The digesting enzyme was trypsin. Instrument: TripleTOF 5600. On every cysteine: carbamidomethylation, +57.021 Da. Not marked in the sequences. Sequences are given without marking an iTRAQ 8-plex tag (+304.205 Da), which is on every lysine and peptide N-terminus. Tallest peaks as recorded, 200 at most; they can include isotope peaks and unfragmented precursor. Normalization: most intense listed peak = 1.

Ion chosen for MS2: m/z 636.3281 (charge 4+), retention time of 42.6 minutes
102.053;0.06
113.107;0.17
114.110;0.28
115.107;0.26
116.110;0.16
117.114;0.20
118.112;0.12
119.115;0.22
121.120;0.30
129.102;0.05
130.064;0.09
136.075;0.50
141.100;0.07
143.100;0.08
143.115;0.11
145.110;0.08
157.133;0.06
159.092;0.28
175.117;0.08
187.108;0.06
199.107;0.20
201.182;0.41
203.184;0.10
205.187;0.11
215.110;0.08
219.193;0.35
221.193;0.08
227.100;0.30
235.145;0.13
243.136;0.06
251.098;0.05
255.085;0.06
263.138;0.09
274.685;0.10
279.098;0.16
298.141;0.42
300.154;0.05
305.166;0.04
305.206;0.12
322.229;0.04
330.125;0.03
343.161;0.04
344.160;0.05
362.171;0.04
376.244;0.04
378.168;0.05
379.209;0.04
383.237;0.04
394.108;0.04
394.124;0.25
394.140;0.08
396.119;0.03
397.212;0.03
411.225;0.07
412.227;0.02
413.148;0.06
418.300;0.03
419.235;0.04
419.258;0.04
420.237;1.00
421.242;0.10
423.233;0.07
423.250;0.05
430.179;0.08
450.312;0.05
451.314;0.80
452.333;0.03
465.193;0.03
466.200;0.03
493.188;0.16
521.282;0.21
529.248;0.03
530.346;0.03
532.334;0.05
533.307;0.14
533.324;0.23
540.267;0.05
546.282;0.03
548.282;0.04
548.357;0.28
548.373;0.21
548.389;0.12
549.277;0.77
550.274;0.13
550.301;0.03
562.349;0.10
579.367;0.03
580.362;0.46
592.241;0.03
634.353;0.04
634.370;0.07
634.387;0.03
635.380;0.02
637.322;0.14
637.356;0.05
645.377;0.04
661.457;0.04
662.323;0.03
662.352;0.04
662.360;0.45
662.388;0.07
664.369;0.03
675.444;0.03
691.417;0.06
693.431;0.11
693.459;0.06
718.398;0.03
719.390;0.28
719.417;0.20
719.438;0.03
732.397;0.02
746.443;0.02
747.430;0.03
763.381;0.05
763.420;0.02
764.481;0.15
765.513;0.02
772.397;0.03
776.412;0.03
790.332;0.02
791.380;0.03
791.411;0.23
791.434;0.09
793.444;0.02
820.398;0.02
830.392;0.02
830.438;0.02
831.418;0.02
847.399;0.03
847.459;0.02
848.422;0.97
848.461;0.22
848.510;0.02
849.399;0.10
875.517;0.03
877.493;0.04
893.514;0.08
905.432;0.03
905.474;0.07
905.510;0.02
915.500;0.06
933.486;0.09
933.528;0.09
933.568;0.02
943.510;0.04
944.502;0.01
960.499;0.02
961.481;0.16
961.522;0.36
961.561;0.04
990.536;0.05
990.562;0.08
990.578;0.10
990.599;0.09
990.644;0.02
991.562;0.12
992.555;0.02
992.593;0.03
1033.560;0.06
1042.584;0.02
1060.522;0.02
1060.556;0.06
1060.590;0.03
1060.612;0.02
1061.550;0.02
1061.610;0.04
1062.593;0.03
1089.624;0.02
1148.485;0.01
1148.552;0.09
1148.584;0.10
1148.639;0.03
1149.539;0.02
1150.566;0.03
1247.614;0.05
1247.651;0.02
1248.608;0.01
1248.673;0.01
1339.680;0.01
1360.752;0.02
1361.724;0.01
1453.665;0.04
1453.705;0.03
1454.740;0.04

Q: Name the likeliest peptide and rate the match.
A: {"DELEGIVYDDVPEALEK": "near certain, 99%"}

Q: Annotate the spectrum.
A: b1 at 420.237 | b5 at 848.422 | y1 at 451.314 | b2 at 549.277 | imm. Y at 136.075 | y2 at 580.362 | b3 at 662.360 | b6 at 961.522 | internal-PE at 227.100 | reporter ion at 121.120 | reporter ion at 114.110 | reporter ion at 115.107 | internal-YDD at 394.124 | b4 at 791.411 | reporter ion at 119.115 | a2 at 521.282 | internal-PE-CO at 199.107 | reporter ion at 117.114 | reporter ion at 113.107 | reporter ion at 116.110 | internal-YD at 279.098 | internal-VYDD at 493.188 | y4 at 764.481 | internal-VY-CO at 235.145 | reporter ion at 118.112 | y3 at 693.431 | y6 at 990.578 | y2-H2O at 562.349 | b1 M+1 at 421.242 | internal-VY at 263.138 | y5 at 893.514 | a3 at 634.370 | imm. E at 102.053 | internal-LEG at 300.154 | internal-PEALE at 540.267 | b6-H2O at 943.510 | b7 at 1060.590 | internal-DDV at 330.125 | y5-H2O at 875.517 | b10 at 1453.705 | b7-H2O at 1042.584 | y7 at 1089.624 | a3 M+1 at 635.380

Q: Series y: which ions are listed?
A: y1, y2, y3, y4, y5, y6 and y7.

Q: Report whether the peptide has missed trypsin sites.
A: None present.